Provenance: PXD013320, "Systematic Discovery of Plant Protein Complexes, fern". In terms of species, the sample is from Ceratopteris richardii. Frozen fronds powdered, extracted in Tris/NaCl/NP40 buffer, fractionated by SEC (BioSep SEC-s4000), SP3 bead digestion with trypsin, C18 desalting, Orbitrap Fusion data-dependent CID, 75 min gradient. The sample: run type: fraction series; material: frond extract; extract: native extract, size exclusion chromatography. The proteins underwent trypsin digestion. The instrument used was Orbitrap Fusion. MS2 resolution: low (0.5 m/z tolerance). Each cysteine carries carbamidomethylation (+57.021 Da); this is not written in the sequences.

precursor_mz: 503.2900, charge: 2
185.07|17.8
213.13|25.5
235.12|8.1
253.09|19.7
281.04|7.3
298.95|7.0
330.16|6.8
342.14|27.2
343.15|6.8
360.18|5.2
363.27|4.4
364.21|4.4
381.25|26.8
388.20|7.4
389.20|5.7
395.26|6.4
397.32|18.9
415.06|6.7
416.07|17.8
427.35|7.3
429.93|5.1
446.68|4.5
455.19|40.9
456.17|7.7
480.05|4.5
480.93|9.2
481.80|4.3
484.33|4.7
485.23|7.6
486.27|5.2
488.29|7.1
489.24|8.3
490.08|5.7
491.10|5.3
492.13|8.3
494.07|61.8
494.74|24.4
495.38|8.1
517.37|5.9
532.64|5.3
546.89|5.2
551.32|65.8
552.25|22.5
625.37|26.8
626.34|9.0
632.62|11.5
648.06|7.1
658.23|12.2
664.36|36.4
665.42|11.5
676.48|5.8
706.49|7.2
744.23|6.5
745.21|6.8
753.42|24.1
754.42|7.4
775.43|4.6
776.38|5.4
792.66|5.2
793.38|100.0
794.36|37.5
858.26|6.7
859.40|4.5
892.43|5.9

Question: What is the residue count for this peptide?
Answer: Residues: 9.

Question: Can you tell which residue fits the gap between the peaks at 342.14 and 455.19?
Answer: Here the gap is 113.05, a match for leucine or isoleucine (L/I) with its residue mass of 113.08.

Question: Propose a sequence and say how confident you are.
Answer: LVELGLQPH (near certain)

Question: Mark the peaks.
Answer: 793.38 = y7, 551.32 = y5, 455.19 = b4, 794.36 = y7 iso1, 664.36 = y6, 342.14 = b3, 381.25 = y3, 625.37 = b6, 213.13 = b2, 753.42 = b7, 552.25 = y5 iso1, 253.09 = y2, 397.32 = y7++, 185.07 = a2, 665.42 = y6 iso1, 626.34 = b6 iso1, 235.12 = y2-H2O, 456.17 = b4 iso1, 754.42 = b7 iso1, 892.43 = y8, 776.38 = y7-NH3, 484.33 = a5, 775.43 = y7-H2O, 446.68 = y8++, 364.21 = y3-NH3